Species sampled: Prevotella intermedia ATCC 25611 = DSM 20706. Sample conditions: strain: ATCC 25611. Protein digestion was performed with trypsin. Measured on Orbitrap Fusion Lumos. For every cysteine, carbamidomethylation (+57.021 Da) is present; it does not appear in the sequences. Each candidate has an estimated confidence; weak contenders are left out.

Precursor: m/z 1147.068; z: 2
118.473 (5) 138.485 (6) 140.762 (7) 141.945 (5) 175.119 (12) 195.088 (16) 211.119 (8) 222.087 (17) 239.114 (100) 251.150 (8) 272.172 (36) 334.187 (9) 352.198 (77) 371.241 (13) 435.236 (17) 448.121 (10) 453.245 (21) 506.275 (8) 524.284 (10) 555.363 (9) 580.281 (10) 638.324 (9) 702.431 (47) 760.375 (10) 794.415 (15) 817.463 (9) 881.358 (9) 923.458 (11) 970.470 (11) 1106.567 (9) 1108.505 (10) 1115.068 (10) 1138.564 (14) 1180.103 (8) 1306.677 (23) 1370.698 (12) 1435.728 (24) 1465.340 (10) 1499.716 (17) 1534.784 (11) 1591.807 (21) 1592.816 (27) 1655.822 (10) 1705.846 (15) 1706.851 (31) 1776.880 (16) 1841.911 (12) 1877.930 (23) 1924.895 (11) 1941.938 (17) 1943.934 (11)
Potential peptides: {"THLTANGVEGSM[Oxidation]VYDFLAVPR": 0.99}
Modifications: oxidation on M12
Chemical formula: C101H157N27O32S
Monoisotopic mass: 2292.1209 Da
Explained intensity: 74%
Bond coverage: 13 of 20
Residues the ladder does not order: T1-H2, G7-V8, G10-Y14, L17-A18
Peak labels: y_1 (175.119); a_2 (211.119); b_2 (239.114); int(HL) (251.150); y_2 (272.172); b_3-H2O (334.187); b_3 (352.198); y_3 (371.241); b_4-H2O (435.236); b_4 (453.245); b_5-H2O (506.275); b_5 (524.284); y_5 (555.363); b_6 (638.324); y_6 (702.431); b_8 (794.415); y_7 (817.463); b_9 (923.458); precursor-CH4SO²⁺ (1115.068); precursor-NH3²⁺ (1138.564); y_12-CH4SO (1306.677); y_13-CH4SO (1435.728); y_13 (1499.716); y_14-CH4SO (1534.784); y_15-CH4SO (1591.807); y_15-CH4SO M+1 (1592.816); y_15 (1655.822); y_16-CH4SO (1705.846); y_18-CH4SO (1877.930); y_18-NH3 (1924.895); y_18 (1941.938)